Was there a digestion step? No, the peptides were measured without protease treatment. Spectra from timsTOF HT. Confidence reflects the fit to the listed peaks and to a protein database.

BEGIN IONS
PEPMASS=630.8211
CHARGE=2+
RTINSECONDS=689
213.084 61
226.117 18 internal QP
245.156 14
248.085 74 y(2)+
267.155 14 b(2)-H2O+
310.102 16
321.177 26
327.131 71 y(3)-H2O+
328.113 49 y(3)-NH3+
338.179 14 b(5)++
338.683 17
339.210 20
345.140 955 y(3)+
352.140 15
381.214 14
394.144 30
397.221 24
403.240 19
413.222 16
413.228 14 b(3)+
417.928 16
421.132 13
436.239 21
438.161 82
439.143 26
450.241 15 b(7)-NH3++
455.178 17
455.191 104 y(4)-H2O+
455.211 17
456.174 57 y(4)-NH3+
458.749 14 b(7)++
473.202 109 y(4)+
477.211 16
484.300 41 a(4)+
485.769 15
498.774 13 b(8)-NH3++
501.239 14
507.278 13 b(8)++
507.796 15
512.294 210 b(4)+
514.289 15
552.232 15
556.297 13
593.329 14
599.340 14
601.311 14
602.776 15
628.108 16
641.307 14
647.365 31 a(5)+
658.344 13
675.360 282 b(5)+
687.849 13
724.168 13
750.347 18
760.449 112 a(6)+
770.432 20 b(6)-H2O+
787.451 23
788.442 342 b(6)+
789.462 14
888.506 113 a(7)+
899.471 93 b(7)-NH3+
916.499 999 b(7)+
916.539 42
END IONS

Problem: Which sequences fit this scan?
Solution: QRQVYIQPDN
Certainty: firm
Other possibilities: none

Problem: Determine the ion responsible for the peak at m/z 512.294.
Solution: It is b(4)+ at m/z 512.294: the first 4 residues (QRQV), charge 1+.

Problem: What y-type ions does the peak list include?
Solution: y2, y3 and y4.

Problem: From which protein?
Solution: F-actin-capping protein subunit beta (Capzb, P47757), residues 268 to 277.